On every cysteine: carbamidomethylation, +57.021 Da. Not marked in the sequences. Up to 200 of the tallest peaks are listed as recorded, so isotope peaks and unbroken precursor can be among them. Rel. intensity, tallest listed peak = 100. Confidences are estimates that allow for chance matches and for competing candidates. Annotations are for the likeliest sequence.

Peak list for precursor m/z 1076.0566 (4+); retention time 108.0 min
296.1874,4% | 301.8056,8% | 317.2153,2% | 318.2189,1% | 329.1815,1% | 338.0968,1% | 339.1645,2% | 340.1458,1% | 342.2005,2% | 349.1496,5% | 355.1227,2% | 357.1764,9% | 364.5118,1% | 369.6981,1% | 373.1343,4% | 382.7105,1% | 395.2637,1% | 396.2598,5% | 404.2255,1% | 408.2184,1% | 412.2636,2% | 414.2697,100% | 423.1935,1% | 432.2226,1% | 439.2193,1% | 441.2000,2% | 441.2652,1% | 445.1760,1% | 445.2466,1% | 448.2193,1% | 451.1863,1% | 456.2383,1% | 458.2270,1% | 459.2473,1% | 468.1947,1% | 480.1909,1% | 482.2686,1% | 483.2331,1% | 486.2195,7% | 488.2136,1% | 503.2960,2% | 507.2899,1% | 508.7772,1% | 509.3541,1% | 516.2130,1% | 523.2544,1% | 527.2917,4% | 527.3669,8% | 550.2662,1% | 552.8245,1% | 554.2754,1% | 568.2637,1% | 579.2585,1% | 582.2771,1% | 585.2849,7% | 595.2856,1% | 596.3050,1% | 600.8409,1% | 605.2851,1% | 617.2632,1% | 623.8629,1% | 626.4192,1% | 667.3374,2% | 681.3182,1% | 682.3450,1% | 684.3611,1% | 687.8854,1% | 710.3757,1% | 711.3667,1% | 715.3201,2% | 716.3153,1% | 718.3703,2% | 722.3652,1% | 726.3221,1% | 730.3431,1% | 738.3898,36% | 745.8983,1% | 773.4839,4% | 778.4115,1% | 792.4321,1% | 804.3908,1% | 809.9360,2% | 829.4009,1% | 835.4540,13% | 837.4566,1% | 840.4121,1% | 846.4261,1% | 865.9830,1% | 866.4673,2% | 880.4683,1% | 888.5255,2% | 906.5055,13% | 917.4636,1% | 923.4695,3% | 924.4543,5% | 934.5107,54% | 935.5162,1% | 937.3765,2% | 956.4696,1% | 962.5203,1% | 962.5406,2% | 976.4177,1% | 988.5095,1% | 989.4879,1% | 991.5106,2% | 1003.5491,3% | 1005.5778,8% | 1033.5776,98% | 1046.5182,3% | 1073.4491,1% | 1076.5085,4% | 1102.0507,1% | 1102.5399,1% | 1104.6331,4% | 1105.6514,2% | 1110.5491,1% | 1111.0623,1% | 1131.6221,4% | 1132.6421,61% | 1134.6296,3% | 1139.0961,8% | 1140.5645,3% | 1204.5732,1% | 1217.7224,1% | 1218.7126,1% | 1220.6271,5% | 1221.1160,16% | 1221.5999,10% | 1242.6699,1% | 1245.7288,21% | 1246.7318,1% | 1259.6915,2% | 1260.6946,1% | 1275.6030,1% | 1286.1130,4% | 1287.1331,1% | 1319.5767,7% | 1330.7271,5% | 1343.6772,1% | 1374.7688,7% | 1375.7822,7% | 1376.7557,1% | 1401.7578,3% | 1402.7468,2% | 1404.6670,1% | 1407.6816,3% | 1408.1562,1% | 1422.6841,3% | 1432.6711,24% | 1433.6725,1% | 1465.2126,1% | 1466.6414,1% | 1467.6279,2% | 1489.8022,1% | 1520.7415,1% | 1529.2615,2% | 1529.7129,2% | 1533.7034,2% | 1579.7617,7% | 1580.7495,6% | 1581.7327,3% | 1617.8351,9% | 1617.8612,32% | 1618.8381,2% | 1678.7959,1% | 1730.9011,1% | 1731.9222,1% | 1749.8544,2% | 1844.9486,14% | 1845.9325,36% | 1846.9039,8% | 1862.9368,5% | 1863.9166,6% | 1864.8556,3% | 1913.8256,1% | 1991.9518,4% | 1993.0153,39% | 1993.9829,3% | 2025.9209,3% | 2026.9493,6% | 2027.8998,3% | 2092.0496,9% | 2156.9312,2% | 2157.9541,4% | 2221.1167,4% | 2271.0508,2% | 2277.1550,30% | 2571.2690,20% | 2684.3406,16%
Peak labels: y3 +IGK (317.2153) | y4 +P (414.2697) | y6 +VI (626.4192) | y7 +F (773.4839) | y8 +D (888.5255) | y9 +D (1003.5491) | y10 +K (1131.6221) | y11 +Q (1259.6915) | y12 +A (1330.7271) | y13 +A (1401.7578) | y15 +SE (1617.8351) | y17 +PM (1845.9325) | y17²⁺ (923.4695) | y18 +F (1993.0153) | y19 +V (2092.0496) | y19²⁺ (1046.5182) | y20²⁺ +Q (1110.5491) | y21 +G (2277.1550) | y21²⁺ (1139.0961) | y22²⁺ +Y (1220.6271) | y23 +M (2571.2690) | y23²⁺ (1286.1130) | b4 (412.2636) | b5 +D (527.2917) | b7 +PN (738.3898) | b7²⁺ (369.6981) | b8 +P (835.4540) | b9 +V (934.5107) | b10 +V (1033.5776) | b11 +V (1132.6421) | b12 +L (1245.7288) | b13 +E (1374.7688) | b13²⁺ (687.8854) | b15 +NE (1617.8612) | b16²⁺ +L (865.9830) | b24 (2684.3406) | y4-H2O (396.2598) | y11-NH3 (1242.6699) | y16-H2O (1730.9011) | y18-NH3²⁺ (988.5095) | y20-NH3²⁺ (1102.0507) | b9-NH3 (917.4636) | b9-NH3²⁺ (459.2473) | b10-NH3²⁺ (508.7772) | b17-NH3 (1844.9486) | a10 (1005.5778) | LEN-H2O internal (339.1645) | VLE internal (342.2005) | YGQ internal (349.1496) | ENE-H2O internal (355.1227) | LEN internal (357.1764) | ENE internal (373.1343) | PVVV internal (395.2637) | GQVF internal (432.2226) | PMSE internal (445.1760) | YGQV internal (448.2193) | MYGQ internal (480.1909) | IRDP internal (482.2686) | RDPN internal (483.2331) | LENE internal (486.2195) | NELM internal (488.2136) | PNPVV internal (507.2899) | PMSEA internal (516.2130) | y3+i (318.2189) | b9+i (935.5162) | b12+i (1246.7318) | y11+i (1260.6946) | b13+i (1375.7822) | y15+i (1618.8381)
Proposed peptide: AAIRDPNPVVVLENELMYGQVFPMSEAAQKDDFVIPIGK
Posterior probability: 99%
Runners-up: none in contention
Modifications: none
Monoisotopic mass: 4300.1912 Da
Error: +1.4 ppm
Source protein: Pyruvate dehydrogenase E1 component subunit beta (SMACR_01215, A0A8S8ZN94)
Position in protein: 208-246
Protein's organism: Sordaria macrospora
Observed mass: 4300.197 Da
Order not shown by the fragments: A1-R4, P6-N7, N14-E15, P23-M24, S25-E26, V34-I35, I37-K39

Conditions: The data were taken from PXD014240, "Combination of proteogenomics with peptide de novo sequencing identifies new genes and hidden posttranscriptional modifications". The biological source of the sample is Sordaria macrospora. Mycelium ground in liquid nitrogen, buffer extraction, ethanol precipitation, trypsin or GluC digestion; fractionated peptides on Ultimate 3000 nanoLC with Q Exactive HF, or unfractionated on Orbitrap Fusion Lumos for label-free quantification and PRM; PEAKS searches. Sample details: strain: R19027 (wild type); genotype: wild type; genome: PRJNA391581; material: mycelium; time: 7 days; medium: BMM liquid medium; method: trypsin digestion, pH 8. Proteolysis was carried out with trypsin.